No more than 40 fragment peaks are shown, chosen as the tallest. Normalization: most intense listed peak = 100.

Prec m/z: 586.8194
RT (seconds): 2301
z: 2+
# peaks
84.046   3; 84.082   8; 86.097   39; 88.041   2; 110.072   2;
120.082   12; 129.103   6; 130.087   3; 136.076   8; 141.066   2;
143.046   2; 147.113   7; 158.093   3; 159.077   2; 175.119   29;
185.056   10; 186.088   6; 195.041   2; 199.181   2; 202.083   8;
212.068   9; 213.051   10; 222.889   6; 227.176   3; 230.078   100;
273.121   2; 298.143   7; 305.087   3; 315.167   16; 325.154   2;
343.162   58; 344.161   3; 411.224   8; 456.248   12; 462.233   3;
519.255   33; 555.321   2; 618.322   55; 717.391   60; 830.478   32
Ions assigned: 86.097 immonium L/I, 88.041 a(1), 141.066 GT-18 internal, 158.093 y(1)-17, 159.077 GT internal, 175.119 y(1), 199.181 LL-28 internal, 202.083 a(2), 212.068 b(2)-18, 213.051 b(2)-17, 227.176 LL internal, 230.078 b(2), 273.121 y(2)-17, 315.167 a(3), 325.154 b(3)-18, 343.162 b(3), 344.161 y(3)-17, 456.248 b(4), 462.233 y(4), 519.255 y(5), 555.321 b(5), 618.322 y(6), 717.391 y(7), 830.478 y(8)
Peptide matches:
1) DNLLVVGTADR | secure, 99%
Elemental formula: C49H85N15O18
Share of listed intensity explained: 84%
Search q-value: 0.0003
Protein's organism: Sordaria macrospora

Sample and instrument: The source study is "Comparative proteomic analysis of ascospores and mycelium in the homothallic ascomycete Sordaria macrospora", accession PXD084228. Taxonomy: Sordaria macrospora. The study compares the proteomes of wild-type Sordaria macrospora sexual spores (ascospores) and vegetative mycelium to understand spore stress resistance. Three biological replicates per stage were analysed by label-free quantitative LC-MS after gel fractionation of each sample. The sample was digested using trypsin. Spectra were recorded on Q Exactive HF using HCD fragmentation.